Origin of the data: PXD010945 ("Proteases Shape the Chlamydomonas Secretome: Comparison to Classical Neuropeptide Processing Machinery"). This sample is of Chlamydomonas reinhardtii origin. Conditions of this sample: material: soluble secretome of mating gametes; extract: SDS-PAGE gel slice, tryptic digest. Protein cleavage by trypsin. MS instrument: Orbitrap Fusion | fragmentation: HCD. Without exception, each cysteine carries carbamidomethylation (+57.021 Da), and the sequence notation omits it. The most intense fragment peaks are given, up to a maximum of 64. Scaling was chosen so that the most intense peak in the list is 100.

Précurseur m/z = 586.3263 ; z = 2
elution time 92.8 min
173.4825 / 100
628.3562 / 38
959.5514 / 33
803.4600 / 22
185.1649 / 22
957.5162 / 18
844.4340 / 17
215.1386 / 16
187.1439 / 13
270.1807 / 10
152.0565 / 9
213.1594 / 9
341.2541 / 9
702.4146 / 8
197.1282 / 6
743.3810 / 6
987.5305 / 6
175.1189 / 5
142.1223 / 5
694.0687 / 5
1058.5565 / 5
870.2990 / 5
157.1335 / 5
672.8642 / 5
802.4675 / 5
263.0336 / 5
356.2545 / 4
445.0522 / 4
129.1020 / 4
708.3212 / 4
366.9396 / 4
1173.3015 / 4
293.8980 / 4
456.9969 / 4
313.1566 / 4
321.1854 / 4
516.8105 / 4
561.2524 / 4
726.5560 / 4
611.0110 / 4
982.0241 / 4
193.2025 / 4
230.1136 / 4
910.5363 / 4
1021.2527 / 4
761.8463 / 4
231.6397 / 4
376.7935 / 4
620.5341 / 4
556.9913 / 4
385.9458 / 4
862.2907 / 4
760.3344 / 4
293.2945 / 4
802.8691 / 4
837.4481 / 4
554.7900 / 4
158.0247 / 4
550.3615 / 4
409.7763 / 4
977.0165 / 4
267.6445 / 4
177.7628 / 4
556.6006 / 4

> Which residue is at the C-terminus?
Arginine, symbol R.

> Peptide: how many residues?
10 residues long.

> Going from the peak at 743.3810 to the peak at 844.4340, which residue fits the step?
A difference of 101.0530 is observed; it matches threonine (T), residue mass 101.0477.

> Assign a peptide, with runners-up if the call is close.
LTLTDPWVAR
Posterior probability: 99%

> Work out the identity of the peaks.
175.1189 (y1) | 187.1439 (a2) | 197.1282 (b2-H2O) | 215.1386 (b2) | 628.3562 (y5) | 743.3810 (y6) | 844.4340 (y7) | 957.5162 (y8) | 1058.5565 (y9)
Looks chimeric with: VIGVTSLDIVR (2+), giving 213.1594 (b2) | 270.1807 (b3) | 702.4146 (y6) | 803.4600 (y7) | 959.5514 (y9)